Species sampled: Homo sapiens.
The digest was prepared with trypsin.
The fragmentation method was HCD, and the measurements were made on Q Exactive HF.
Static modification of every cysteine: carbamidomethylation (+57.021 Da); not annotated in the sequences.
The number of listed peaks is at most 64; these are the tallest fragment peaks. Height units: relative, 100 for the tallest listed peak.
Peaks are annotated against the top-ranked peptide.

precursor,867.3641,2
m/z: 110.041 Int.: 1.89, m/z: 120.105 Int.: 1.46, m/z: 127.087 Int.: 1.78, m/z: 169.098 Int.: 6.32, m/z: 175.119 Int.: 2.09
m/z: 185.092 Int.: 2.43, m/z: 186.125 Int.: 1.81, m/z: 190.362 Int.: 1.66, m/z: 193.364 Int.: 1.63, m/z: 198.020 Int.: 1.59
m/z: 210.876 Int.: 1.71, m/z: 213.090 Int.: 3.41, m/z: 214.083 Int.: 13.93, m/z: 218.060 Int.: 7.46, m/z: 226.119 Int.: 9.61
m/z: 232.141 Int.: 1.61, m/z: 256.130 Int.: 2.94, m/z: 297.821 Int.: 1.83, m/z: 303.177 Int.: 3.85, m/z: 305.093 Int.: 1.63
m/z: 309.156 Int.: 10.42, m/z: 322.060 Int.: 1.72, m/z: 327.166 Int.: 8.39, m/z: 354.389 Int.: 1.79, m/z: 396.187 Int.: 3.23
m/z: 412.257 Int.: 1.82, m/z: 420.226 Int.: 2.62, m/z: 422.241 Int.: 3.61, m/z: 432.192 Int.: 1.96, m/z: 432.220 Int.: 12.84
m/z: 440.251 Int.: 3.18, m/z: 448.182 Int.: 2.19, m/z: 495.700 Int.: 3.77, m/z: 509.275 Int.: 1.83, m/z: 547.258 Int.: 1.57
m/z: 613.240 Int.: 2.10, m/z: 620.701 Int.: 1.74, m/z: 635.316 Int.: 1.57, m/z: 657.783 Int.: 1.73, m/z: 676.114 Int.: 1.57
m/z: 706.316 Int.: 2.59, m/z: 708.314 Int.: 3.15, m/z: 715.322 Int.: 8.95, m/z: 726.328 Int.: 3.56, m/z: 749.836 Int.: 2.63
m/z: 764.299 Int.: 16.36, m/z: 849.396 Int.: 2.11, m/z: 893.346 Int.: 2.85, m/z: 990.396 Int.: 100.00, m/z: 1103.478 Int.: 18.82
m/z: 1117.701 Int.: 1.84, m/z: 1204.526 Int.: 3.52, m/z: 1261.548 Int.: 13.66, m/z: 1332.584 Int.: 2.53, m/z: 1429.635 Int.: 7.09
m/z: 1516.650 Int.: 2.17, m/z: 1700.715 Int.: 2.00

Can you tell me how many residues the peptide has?
Residue count: 17.

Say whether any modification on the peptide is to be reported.
No, none to report.

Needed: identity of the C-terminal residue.
R = arginine.

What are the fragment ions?
y1 at 175.119, y2 at 232.141, y3 at 303.177, y4 at 432.220, y7 at 764.299, y8 at 893.346, y9 at 990.396, y9(2+) at 495.700, y10 at 1103.478, y11 at 1204.526, y12 at 1261.548, y13 at 1332.584, y14 at 1429.635, y14(2+) at 715.322, b2 at 218.060, b3 at 305.093, y14-H2O(2+) at 706.316, y15-H2O(2+) at 749.836, b7-H2O at 613.240, b8-H2O at 726.328, PA internal at 169.098, SP internal at 185.092, PAG internal at 226.119, SPA internal at 256.130, PAGT internal at 327.166, PAGTL internal at 440.251

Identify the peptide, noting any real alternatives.
GCSPAGTLPEGCDEAGR
How sure: 0.99
Alternative assignments: -